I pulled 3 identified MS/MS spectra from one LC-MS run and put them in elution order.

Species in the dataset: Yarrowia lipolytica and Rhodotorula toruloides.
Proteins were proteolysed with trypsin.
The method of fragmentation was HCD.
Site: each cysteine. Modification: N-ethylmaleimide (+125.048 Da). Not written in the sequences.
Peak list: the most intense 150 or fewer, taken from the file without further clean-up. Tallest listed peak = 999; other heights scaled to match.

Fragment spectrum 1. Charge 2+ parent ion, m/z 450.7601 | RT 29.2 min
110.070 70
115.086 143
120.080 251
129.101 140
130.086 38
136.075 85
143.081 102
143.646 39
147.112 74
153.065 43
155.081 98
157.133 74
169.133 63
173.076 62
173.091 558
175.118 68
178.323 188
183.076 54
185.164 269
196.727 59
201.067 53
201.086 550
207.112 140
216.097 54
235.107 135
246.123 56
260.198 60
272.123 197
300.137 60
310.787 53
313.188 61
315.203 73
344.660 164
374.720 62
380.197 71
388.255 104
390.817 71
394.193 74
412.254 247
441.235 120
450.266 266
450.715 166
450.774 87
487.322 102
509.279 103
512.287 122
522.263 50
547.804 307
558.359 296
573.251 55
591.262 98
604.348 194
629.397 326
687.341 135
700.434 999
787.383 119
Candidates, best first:
#1 AEAAAVQLK (confidence 90%)
#2 EAAAVAQLK (confidence 5%)
Matched intensity: 50%
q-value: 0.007
Order not fixed by the main ion series: A1-E2
Fragment assignments under the best match: 147.112 -> y1; 260.198 -> y2; 388.255 -> y3; 487.322 -> y4; 558.359 -> y5; 629.397 -> y6; 315.203 -> y6^2+; 700.434 -> y7; 201.086 -> b2; 272.123 -> b3; 129.101 -> y1-H2O; 130.086 -> y1-NH3; 183.076 -> b2-H2O; 173.091 -> a2; 115.086 -> int. AA-CO; 143.081 -> int. AA; 313.188 -> int. AAAV; 412.254 -> int. AVQL

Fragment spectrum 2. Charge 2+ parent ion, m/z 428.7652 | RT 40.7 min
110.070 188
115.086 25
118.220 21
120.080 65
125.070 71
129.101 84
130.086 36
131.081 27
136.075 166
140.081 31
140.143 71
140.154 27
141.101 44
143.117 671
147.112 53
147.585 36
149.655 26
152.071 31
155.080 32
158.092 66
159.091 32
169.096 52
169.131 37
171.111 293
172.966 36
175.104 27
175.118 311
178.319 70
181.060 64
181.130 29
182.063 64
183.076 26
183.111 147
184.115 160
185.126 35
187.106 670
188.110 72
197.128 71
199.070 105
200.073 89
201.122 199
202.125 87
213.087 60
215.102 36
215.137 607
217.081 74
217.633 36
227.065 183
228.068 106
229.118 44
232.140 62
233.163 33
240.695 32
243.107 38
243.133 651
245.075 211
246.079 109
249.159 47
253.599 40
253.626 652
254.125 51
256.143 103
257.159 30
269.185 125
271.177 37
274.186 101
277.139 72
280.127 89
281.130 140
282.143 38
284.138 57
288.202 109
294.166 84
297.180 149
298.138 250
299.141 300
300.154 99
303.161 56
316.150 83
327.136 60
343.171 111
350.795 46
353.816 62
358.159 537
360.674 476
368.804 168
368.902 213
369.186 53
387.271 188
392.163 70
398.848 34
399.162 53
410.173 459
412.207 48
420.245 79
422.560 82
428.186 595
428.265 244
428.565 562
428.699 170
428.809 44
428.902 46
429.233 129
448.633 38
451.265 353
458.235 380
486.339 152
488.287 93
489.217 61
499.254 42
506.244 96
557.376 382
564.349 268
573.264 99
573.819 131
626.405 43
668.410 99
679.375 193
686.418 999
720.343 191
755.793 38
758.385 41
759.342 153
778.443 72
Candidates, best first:
#1 AVEAVLVR (confidence 90%)
Matched intensity: 19%
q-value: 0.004
Order not fixed by the main ion series: A1-V2
Fragment assignments: 175.118 -> y1; 274.186 -> y2; 387.271 -> y3; 486.339 -> y4; 557.376 -> y5; 686.418 -> y6; 171.111 -> b2; 300.154 -> b3; 158.092 -> y1-NH3; 257.159 -> y2-NH3; 668.410 -> y6-H2O; 282.143 -> b3-H2O; 143.117 -> a2

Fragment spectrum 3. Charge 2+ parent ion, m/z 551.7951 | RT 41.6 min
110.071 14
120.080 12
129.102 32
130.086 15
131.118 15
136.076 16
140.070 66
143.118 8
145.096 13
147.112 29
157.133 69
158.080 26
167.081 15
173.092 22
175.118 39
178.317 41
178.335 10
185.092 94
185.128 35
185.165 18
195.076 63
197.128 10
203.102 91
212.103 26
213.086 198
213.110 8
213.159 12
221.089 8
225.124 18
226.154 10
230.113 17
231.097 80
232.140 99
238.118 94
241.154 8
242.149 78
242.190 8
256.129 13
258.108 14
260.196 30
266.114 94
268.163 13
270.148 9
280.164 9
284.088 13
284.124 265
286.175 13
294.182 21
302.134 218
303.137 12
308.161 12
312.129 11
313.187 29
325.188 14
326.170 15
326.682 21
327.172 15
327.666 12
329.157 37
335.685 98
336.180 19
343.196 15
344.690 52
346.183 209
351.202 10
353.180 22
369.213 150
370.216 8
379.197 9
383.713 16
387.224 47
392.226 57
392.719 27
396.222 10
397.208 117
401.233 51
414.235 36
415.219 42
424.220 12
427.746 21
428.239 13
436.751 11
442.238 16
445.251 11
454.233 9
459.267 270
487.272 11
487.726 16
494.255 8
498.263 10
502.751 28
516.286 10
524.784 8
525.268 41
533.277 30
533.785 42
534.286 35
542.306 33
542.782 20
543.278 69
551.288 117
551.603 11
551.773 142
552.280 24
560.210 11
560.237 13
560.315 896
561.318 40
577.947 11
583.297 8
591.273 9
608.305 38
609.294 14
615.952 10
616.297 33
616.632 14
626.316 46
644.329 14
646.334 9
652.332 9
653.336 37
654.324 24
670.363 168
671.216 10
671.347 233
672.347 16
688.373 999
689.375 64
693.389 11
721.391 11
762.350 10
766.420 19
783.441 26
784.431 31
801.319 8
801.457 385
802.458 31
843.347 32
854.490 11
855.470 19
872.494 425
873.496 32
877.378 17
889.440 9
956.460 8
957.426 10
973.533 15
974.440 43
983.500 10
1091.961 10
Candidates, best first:
#1 AITQETINGR (confidence 98%)
Matched intensity: 29%
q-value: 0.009
Order not fixed by the main ion series: A1-I2
Fragment assignments: 175.118 -> y1; 232.140 -> y2; 346.183 -> y3; 459.267 -> y4; 560.315 -> y5; 185.128 -> b2; 286.175 -> b3; 414.235 -> b4; 543.278 -> b5; 644.329 -> b6; 329.157 -> y3-NH3; 442.238 -> y4-NH3; 542.306 -> y5-H2O; 671.347 -> y6-H2O; 336.180 -> y6-H2O^2+; 268.163 -> b3-H2O; 396.222 -> b4-H2O; 397.208 -> b4-NH3; 525.268 -> b5-H2O; 626.316 -> b6-H2O; 157.133 -> a2; 325.188 -> int. ITQ-H2O; 343.196 -> int. ITQ; 561.318 -> y5 13C; 672.347 -> y6-H2O 13C